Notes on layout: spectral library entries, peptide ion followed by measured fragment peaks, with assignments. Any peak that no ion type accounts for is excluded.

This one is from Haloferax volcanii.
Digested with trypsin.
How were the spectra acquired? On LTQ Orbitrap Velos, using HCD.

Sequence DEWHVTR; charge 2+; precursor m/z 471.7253
110.071; 100.00 immonium H
159.092; 77.59 immonium W
175.119; 40.33 y1
209.140; 35.28 internal HV-CO
217.082; 22.46 a2
237.133; 11.61 internal HV
256.651; 33.91 y4^2
276.169; 20.89 y2
375.235; 34.67 y3
512.296; 48.36 y4
698.372; 14.11 y5
Estimated confidence: 0.99

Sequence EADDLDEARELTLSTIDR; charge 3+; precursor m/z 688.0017
102.055; 30.69 a1
112.087; 8.81 immonium R-NH3
158.093; 12.81 y1-NH3
173.092; 65.83 a2
175.119; 100.00 y1
183.077; 35.60 b2-H2O
201.087; 8.31 b2
201.123; 11.00 internal LS
231.061; 21.06 internal DD
273.121; 22.70 y2-NH3
298.104; 34.57 b3-H2O
358.163; 9.37 internal LDE
403.233; 10.08 y3
413.131; 38.73 b4-H2O
486.271; 10.70 y4-H2O
504.276; 18.31 y4
591.310; 60.98 y5
637.856; 44.52 y11^2
693.370; 13.29 y12-H2O^2
693.877; 14.28 y12-H2O^2 13C
702.378; 39.87 y12^2
702.880; 47.15 y12^2 13C
704.395; 37.85 y6
750.891; 9.90 y13-H2O^2
751.371; 7.87 y13-NH3^2
759.894; 58.16 y13^2
805.442; 40.10 y7
816.436; 35.71 y14^2
816.934; 41.04 y14^2 13C
873.947; 33.14 y15^2
918.517; 13.78 y8
931.461; 31.32 y16^2
931.963; 47.80 y16^2 13C
966.979; 16.83 y17^2
1047.563; 17.06 y9
Estimated confidence: 0.99

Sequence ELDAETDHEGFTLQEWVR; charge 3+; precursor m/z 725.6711
102.055; 41.65 a1
110.071; 70.17 immonium H
120.081; 32.79 immonium F
159.077; 15.55 internal DA-CO
159.092; 19.53 immonium W
175.118; 47.46 y1
187.071; 19.80 internal DA
215.139; 100.00 a2
225.123; 31.91 b2-H2O
243.133; 15.84 b2
253.093; 15.00 internal DH
340.150; 36.60 b3-H2O
460.271; 26.46 y3
589.311; 31.03 y4
700.341; 17.43 y5-NH3
717.366; 60.55 y5
830.451; 24.83 y6
931.495; 37.45 y7
1135.584; 68.16 y9
1246.615; 10.71 y10-H2O
1247.592; 10.89 y10-NH3
1264.623; 46.22 y10
Estimated confidence: 0.99